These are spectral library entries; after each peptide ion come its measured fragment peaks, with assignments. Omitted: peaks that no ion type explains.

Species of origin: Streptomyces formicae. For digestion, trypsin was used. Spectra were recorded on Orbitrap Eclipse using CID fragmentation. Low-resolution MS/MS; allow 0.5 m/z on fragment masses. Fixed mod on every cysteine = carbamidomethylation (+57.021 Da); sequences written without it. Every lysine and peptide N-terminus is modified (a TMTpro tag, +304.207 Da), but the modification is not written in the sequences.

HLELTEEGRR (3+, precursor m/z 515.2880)
<peaks>
productMz=175.02 rel=11.6 ann=y1
productMz=259.13 rel=10.0 ann=y4 2+
productMz=342.63 rel=34.0 ann=b3 2+
productMz=388.21 rel=6.4 ann=y3
productMz=389.19 rel=2.4 ann=y3 isotope
productMz=399.27 rel=20.0 ann=b4 2+
productMz=430.73 rel=60.2 ann=y7 2+
productMz=440.76 rel=18.2 ann=b5-H2O 2+
productMz=442.24 rel=17.7 ann=b1
productMz=500.21 rel=15.5 ann=y4-NH3
productMz=509.37 rel=100.0 ann=prec-H2O 3+
productMz=578.90 rel=4.1 ann=b7 2+
productMz=646.28 rel=5.3 ann=y5
productMz=684.45 rel=42.2 ann=b3
productMz=685.36 rel=62.9 ann=b9 2+
productMz=747.31 rel=5.5 ann=y6
productMz=797.36 rel=5.3 ann=b4
productMz=860.45 rel=2.9 ann=y7
productMz=1027.53 rel=5.2 ann=b6
productMz=1156.54 rel=5.2 ann=b7
productMz=1157.65 rel=2.6 ann=b7 isotope
</peaks>
Reliability: 0.99

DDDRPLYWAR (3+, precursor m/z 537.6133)
<peaks>
productMz=175.08 rel=3.1 ann=y1
productMz=403.21 rel=5.1 ann=y6 2+
productMz=420.21 rel=16.0 ann=b1
productMz=421.13 rel=1.8 ann=b1 isotope
productMz=432.19 rel=2.2 ann=y3
productMz=481.25 rel=100.0 ann=y7 2+
productMz=535.33 rel=3.8 ann=b2
productMz=590.26 rel=2.4 ann=b7 2+
productMz=595.29 rel=3.5 ann=y4
productMz=596.32 rel=18.1 ann=y9 2+
productMz=650.30 rel=10.0 ann=b3
productMz=651.16 rel=2.0 ann=b3 isotope
productMz=683.34 rel=4.2 ann=b8 2+
productMz=719.10 rel=18.4 ann=b9 2+
productMz=805.48 rel=39.1 ann=y6
</peaks>
Reliability: 0.99

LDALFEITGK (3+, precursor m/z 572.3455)
<peaks>
productMz=361.83 rel=4.7 ann=y4 2+
productMz=432.73 rel=7.4 ann=b5 2+
productMz=451.30 rel=25.7 ann=y1
productMz=452.24 rel=3.8 ann=y1 isotope
productMz=490.36 rel=5.1 ann=y2-H2O
productMz=491.18 rel=1.5 ann=y2-H2O isotope
productMz=497.26 rel=24.5 ann=b6 2+
productMz=508.34 rel=100.0 ann=y2
productMz=509.27 rel=13.3 ann=y2 isotope
productMz=553.82 rel=85.1 ann=b7 2+
productMz=591.32 rel=4.0 ann=y3-H2O
productMz=595.39 rel=4.3 ann=b8-H2O 2+
productMz=604.83 rel=60.9 ann=b8 2+
productMz=609.37 rel=54.4 ann=y3
productMz=610.34 rel=9.4 ann=y3 isotope
productMz=623.80 rel=33.4 ann=b9-H2O 2+
productMz=717.43 rel=7.8 ann=b4
productMz=718.46 rel=2.2 ann=b4 isotope
productMz=722.49 rel=4.6 ann=y4
productMz=864.43 rel=5.4 ann=b5
productMz=865.55 rel=1.5 ann=b5 isotope
productMz=993.49 rel=17.6 ann=b6
productMz=994.48 rel=8.0 ann=b6 isotope
</peaks>
Reliability: 0.99

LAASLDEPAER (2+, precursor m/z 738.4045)
<peaks>
productMz=286.08 rel=12.2 ann=y2-H2O
productMz=390.30 rel=4.1 ann=a1
productMz=418.27 rel=21.5 ann=b1
productMz=455.18 rel=4.0 ann=y4-NH3
productMz=472.21 rel=46.2 ann=y4
productMz=489.33 rel=11.1 ann=b2
productMz=560.31 rel=12.8 ann=b3
productMz=583.34 rel=9.4 ann=y5-H2O
productMz=601.29 rel=87.8 ann=y5
productMz=602.28 rel=8.5 ann=y5 isotope
productMz=647.37 rel=5.9 ann=b4
productMz=716.35 rel=7.7 ann=y6
productMz=729.40 rel=22.1 ann=prec-H2O 2+
productMz=760.47 rel=3.8 ann=b5
productMz=829.42 rel=3.0 ann=y7
productMz=875.53 rel=100.0 ann=b6
productMz=916.38 rel=9.3 ann=y8
productMz=987.47 rel=13.2 ann=y9
productMz=1004.57 rel=48.5 ann=b7
productMz=1005.53 rel=6.0 ann=b7 isotope
productMz=1058.52 rel=29.9 ann=y10
productMz=1059.54 rel=6.2 ann=y10 isotope
productMz=1172.62 rel=5.8 ann=b9
productMz=1301.75 rel=10.2 ann=b10
productMz=1302.70 rel=7.0 ann=b10 isotope
</peaks>
Reliability: 0.99